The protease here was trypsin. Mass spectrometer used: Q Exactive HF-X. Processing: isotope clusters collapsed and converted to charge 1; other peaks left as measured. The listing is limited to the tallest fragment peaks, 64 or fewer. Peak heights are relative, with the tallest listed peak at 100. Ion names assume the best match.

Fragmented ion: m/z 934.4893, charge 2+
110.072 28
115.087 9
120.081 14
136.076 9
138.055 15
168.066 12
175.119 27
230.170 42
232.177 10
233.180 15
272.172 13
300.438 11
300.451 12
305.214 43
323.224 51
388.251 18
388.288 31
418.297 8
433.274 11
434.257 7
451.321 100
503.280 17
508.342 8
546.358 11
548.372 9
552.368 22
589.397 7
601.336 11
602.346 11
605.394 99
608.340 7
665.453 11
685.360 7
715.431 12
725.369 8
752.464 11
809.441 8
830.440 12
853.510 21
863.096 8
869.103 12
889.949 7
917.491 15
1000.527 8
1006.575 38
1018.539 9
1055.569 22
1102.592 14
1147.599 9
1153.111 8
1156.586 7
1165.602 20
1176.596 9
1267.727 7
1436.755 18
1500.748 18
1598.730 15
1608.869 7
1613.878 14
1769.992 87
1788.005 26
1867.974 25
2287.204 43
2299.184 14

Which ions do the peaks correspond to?
y1: 451.321
y2: 508.342
y3: 605.394
y4: 752.464
y5: 853.510
y7: 1055.569
y9: 1267.727
b2-H3PO4: 503.280
b3-H3PO4: 602.346
b4-H3PO4: 715.431
b6-H3PO4: 917.491
b7-H3PO4: 1018.539
b8-H3PO4: 1165.602
precursor: 1867.974
Imm-F: 120.081
intact tag: 305.214

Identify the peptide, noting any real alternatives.
[+304.2071]-T[+79.9663]DVISDTFPGK[+304.2071] [99%]

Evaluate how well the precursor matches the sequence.
Calculated m/z: 934.4885; error: +0.8 ppm.

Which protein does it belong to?
Uncharacterized protein KIAA1671 (KIAA1671, Q9BY89), residues 1179 to 1189.

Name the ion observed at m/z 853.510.
m/z: 853.510 | Ion: y5 | Description: the last 5 residues (TFPGK), charge 1+

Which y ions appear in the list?
y1, y2, y3, y4, y5, y7 and y9.